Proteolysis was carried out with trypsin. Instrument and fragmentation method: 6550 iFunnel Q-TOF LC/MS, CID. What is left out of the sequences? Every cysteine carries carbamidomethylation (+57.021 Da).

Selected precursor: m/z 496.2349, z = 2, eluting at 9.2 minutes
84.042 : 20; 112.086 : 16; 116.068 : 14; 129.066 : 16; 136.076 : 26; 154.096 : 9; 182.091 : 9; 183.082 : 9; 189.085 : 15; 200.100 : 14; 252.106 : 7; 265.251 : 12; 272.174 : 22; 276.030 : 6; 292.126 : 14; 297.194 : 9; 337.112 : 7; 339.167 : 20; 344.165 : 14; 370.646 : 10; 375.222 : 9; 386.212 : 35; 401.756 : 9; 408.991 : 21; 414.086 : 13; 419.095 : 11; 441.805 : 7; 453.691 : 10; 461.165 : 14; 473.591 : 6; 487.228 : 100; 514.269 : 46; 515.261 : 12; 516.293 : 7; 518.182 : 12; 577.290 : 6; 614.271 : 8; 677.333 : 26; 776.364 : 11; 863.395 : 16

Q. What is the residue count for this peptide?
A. Residues: 9.

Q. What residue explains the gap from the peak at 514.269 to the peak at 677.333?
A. The difference is 163.064, which corresponds to tyrosine (Y), residue mass 163.063.

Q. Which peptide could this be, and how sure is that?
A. QADYGANPR
Probability: 0.99

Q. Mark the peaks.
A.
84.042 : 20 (none); 112.086 : 16 (Imm-R-NH3); 116.068 : 14 (none); 129.066 : 16 (int. GA); 136.076 : 26 (Imm-Y); 154.096 : 9 (none); 182.091 : 9 (b2-H2O); 183.082 : 9 (none); 189.085 : 15 (none); 200.100 : 14 (b2); 252.106 : 7 (none); 265.251 : 12 (none); 272.174 : 22 (none); 276.030 : 6 (none); 292.126 : 14 (int. YGA); 297.194 : 9 (none); 337.112 : 7 (none); 339.167 : 20 (y6^2); 344.165 : 14 (none); 370.646 : 10 (none); 375.222 : 9 (none); 386.212 : 35 (y3); 401.756 : 9 (none); 408.991 : 21 (none); 414.086 : 13 (none); 419.095 : 11 (none); 441.805 : 7 (none); 453.691 : 10 (none); 461.165 : 14 (b4-NH3); 473.591 : 6 (none); 487.228 : 100 (p-H2O^2); 514.269 : 46 (y5); 515.261 : 12 (none); 516.293 : 7 (none); 518.182 : 12 (b5-NH3); 577.290 : 6 (none); 614.271 : 8 (none); 677.333 : 26 (y6); 776.364 : 11 (none); 863.395 : 16 (y8)

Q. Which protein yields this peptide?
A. 21 kDa protein (L484_011998, W9RGV6, Morus notabilis), residues 102 to 110.

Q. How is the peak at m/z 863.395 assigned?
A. The m/z 863.395 peak is y8, meaning the last 8 residues (ADYGANPR), charge 1+.

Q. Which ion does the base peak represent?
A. The signal at m/z 487.228 corresponds to p-H2O^2, namely the whole peptide after loss of water.

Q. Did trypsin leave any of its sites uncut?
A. No, none.